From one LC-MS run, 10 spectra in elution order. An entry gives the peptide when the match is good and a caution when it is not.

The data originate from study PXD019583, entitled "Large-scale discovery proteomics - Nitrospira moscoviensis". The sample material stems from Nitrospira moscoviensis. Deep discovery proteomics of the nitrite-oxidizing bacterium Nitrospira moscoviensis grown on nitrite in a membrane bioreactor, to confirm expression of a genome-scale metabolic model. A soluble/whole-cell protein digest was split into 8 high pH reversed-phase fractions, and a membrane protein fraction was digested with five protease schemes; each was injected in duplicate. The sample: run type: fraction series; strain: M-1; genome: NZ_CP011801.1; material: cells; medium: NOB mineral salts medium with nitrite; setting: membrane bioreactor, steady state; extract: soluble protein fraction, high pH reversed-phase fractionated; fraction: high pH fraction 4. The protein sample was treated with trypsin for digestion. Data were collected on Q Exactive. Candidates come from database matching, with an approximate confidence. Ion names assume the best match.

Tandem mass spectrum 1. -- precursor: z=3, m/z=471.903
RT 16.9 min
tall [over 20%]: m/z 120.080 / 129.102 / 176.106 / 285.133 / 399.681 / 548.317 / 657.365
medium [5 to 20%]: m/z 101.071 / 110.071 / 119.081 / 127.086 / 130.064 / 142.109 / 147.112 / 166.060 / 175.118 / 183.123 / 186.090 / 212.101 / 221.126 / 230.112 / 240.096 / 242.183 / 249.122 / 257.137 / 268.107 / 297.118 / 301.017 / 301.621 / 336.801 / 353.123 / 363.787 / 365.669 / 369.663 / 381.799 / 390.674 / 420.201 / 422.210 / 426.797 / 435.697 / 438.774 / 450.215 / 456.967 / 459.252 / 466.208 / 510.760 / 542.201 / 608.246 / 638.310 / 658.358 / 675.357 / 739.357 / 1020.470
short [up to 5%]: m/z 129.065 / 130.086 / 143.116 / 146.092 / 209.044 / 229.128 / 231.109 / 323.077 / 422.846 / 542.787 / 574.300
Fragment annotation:
147.112,y1 +K
638.310,y5
739.357,y6 +T
249.122,b2 +FT
675.357,b6
129.102,y1-H2O
130.086,y1-NH3
510.760,y9-NH3++
574.300,y10-H2O++
231.109,b2-H2O
221.126,a2
101.071,immonium Q
120.080,immonium F
Peptide: FTQQGLTTM[Oxidation]KDK
Confidence: 90%
Cleavages seen: 4 of 11 | Protein's organism: Nitrospira moscoviensis | Order not shown by the fragments: F1-T2, Q3-L6, T8-D11

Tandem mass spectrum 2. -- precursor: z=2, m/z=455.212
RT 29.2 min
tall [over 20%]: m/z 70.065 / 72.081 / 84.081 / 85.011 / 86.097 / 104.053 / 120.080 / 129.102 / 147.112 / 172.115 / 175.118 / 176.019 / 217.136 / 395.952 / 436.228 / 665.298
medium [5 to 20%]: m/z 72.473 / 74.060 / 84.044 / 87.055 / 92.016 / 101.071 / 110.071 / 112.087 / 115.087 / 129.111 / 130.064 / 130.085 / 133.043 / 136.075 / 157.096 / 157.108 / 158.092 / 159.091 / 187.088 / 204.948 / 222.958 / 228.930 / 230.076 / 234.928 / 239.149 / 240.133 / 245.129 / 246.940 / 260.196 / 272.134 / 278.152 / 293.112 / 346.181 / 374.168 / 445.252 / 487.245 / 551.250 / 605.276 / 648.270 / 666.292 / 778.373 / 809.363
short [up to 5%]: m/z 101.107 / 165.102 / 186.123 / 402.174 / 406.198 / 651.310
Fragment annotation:
175.118,y1 +R
436.228,y3 +FN
551.250,y4 +D
665.298,y5 +N
778.373,y6 +L
245.129,b2 +ML
157.108,y1-H2O
158.092,y1-NH3
272.134,y2-NH3
648.270,y5-NH3
217.136,a2
86.097,immonium L/I
87.055,immonium N
104.053,immonium M
112.087,immonium R-NH3
120.080,immonium F
129.111,immonium R
Peptide: MLNDFNR
Confidence: 99%
Cleavages seen: 5 of 6 | Protein's organism: Nitrospira moscoviensis | Order not shown by the fragments: F5-N6

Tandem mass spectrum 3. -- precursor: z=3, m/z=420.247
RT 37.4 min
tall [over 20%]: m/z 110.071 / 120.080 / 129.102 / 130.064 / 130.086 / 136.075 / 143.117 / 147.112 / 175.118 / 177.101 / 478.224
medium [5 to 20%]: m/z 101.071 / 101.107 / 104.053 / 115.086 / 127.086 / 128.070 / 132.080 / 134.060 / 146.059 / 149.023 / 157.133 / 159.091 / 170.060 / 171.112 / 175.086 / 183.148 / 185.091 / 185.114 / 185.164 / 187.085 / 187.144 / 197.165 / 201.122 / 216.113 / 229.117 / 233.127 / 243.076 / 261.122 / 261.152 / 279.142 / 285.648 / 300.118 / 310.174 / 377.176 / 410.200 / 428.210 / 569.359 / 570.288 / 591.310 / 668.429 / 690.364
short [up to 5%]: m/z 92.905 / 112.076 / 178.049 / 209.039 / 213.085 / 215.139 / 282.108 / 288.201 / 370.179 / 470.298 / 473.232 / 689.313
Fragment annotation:
175.118,y1 +R
377.176,y3 +SD
478.224,y4 +T
591.310,y5 +I
569.359,b5
668.429,b6 +V
101.107,a1
Peptide: KVEVLVITSDR
Confidence: 90%
Cleavages seen: 5 of 10 | Protein's organism: Nitrospira moscoviensis | Order not shown by the fragments: K1-L5, S9-D10

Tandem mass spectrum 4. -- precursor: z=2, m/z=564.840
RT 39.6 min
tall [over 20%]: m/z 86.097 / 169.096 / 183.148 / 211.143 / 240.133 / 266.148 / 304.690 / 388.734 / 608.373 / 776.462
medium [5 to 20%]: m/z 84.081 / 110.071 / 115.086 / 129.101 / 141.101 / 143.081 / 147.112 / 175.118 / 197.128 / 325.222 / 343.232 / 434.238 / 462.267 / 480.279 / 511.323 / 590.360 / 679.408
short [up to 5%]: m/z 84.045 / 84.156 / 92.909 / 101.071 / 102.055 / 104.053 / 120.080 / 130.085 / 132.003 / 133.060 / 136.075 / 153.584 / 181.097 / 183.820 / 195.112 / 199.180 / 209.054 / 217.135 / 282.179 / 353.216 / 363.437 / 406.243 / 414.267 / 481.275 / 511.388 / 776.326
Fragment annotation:
147.112,y1 +K
343.232,y3 +PV
414.267,y4 +A
511.323,y5 +P
608.373,y6 +P
304.690,y6++
679.408,y7 +A
776.462,y8 +P
388.734,y8++
143.081,b2 +AA
240.133,b3 +P
353.216,b4 +I
129.101,y1-H2O
130.085,y1-NH3
325.222,y3-H2O
115.086,a2
141.101,internal-AP-CO
169.096,internal-AP
183.148,internal-PI-CO
195.112,internal-PP
197.128,internal-PV
211.143,internal-PI
266.148,internal-PAP
282.179,internal-API
434.238,internal-PAPPA
462.267,internal-PPAPV
84.081,immonium K-NH3
86.097,immonium L/I
Peptide: AAPIPAPPAPVK
Confidence: 99%
Cleavages seen: 9 of 11 | Protein's organism: Nitrospira moscoviensis | Order not shown by the fragments: P10-V11

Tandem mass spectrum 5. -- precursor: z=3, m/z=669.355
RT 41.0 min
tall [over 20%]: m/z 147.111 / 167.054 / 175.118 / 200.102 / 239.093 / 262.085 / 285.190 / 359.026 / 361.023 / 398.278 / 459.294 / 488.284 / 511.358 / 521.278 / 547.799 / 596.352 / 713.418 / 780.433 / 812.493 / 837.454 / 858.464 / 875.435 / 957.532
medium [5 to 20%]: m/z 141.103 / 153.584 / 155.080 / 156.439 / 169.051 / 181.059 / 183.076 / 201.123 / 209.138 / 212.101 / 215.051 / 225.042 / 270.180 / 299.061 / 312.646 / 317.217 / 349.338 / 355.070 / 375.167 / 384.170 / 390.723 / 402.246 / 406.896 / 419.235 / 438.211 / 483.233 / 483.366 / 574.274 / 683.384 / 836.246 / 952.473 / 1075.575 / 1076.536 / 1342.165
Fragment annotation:
147.111,y1 +K
317.217,y3 +GI
459.294,y5 +AA
596.352,y6 +H
683.384,y7 +S
780.433,y8 +P
390.723,y8++
837.454,y9 +G
419.235,y9++
285.190,b3 +KGV
398.278,b4 +L
511.358,b5 +I
713.418,b7 +SD
812.493,b8 +V
483.366,a5
200.102,internal-AAG
270.180,internal-GVL
Peptide: KGVLISDVNENGPSHAAGIK
Confidence: 99%
Cleavages seen: 12 of 19 | Protein's organism: Nitrospira moscoviensis | Order not shown by the fragments: K1-V3, S6-D7, N9-N11, G18-I19

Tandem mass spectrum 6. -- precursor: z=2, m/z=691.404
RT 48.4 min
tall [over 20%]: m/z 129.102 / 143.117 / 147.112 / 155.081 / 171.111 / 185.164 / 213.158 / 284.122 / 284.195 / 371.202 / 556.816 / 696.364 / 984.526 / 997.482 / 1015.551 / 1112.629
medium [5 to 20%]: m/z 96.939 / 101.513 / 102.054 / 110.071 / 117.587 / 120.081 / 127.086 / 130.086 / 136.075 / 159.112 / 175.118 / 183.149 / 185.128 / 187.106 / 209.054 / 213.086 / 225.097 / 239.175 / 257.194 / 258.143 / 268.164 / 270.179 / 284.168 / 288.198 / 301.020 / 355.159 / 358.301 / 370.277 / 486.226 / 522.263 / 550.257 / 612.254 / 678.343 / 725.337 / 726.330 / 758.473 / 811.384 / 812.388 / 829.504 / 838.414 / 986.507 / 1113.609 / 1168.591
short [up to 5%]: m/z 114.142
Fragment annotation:
147.112,y1 +K
758.473,y7
829.504,y8 +A
1015.551,y10 +GE
1112.629,y11 +P
556.816,y11++
171.111,b2 +IG
270.179,b3 +V
129.102,y1-H2O
130.086,y1-NH3
257.194,y2-H2O
370.277,y3-H2O
143.117,a2
102.054,immonium E
Peptide: IGVPGEAGAELLKK
Confidence: 90%
Cleavages seen: 6 of 13 | Protein's organism: Nitrospira moscoviensis | Order not shown by the fragments: I1-G2, G5-E6, G8-K13
Probably co-isolated: VIAVSVDPLDSHK/2 at m/z 690.38, with b2 213.158, y2 284.168, b3 284.195, y3 371.202, y4 486.226, y6 696.364, y7 811.384, y9 997.482

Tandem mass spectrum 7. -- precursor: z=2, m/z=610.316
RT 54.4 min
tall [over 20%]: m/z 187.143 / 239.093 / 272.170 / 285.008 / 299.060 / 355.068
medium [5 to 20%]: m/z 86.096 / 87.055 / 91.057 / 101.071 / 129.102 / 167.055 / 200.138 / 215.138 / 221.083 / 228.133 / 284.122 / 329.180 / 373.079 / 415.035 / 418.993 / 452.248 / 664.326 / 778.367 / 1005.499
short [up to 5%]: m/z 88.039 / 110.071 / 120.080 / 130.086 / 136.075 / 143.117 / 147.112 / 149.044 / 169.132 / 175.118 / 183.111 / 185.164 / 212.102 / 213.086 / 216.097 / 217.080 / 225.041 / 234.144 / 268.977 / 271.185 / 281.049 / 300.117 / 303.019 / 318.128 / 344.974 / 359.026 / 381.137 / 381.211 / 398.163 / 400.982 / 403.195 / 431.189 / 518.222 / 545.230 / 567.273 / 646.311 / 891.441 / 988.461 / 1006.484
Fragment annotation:
147.112,y1 +K
234.144,y2 +S
381.211,y3 +F
452.248,y4 +A
567.273,y5 +D
664.326,y6 +P
778.367,y7 +N
1005.499,y9 +NI
215.138,b2 +TL
329.180,b3 +N
129.102,y1-H2O
130.086,y1-NH3
646.311,y6-H2O
988.461,y9-NH3
187.143,a2
284.122,internal-PDA
398.163,internal-NPDA
431.189,internal-PDAF
518.222,internal-PDAFS
86.096,immonium L/I
87.055,immonium N
88.039,immonium D
120.080,immonium F
Peptide: TLNINPDAFSK
Confidence: 99%
Cleavages seen: 9 of 10 | Protein's organism: Nitrospira moscoviensis | Order not shown by the fragments: T1-L2

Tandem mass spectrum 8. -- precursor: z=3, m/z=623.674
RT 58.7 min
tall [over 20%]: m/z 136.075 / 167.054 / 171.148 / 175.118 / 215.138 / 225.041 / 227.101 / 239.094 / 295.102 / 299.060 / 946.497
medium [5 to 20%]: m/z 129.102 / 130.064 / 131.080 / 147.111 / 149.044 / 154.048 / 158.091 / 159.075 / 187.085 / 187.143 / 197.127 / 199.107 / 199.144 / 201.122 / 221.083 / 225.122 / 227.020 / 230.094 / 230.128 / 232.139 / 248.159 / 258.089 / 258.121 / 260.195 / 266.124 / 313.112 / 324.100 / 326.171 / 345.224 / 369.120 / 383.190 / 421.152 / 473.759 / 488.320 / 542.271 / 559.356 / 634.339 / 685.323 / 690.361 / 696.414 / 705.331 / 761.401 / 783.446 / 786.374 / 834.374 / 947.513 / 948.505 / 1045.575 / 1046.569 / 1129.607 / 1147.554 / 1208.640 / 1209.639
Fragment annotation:
147.111,y1 +K
248.159,y2 +T
634.339,y6
1129.607,y11
199.144,b2 +VV
129.102,y1-H2O
201.122,y4-NH3++
171.148,a2
136.075,immonium Y
Peptide: VVIYHQPALDVTDAVTK
Confidence: 90%
Cleavages seen: 5 of 16 | Protein's organism: Nitrospira moscoviensis | Order not shown by the fragments: I3-Q6, P7-V11, T12-V15

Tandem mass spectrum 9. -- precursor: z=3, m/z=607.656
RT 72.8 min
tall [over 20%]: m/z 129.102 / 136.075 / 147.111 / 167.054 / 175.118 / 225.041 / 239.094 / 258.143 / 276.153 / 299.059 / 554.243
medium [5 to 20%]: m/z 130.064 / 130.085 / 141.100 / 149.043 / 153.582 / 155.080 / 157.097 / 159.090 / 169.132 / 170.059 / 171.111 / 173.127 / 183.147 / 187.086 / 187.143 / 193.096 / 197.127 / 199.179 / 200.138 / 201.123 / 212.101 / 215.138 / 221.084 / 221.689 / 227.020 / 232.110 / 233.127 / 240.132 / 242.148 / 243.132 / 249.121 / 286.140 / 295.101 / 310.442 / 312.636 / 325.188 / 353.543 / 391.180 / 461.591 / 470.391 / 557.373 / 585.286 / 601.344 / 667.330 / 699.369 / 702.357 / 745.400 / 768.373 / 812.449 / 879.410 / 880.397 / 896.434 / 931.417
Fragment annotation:
147.111,y1 +K
276.153,y2 +E
391.180,y3 +D
554.243,y4 +Y
667.330,y5 +L
768.373,y6 +T
896.434,y7 +Q
200.138,b2 +AK
699.369,b6
812.449,b7 +I
129.102,y1-H2O
130.085,y1-NH3
258.143,y2-H2O
187.086,y3-H2O++
879.410,y7-NH3
136.075,immonium Y
Peptide: AKEQIEILQTLYDEK
Confidence: 99%
Cleavages seen: 10 of 14 | Protein's organism: Nitrospira moscoviensis | Order not shown by the fragments: A1-K2, E3-E6

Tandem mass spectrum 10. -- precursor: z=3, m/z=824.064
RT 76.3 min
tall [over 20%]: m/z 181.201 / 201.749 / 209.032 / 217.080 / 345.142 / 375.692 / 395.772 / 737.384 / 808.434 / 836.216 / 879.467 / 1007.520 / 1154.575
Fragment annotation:
737.384,y6
808.434,y7 +A
879.467,y8 +A
1007.520,y9 +Q
1154.575,y10 +F
217.080,internal-DT
Peptide: AGADTSVTAGDIEQFQAAAAEYRK
Confidence: 60%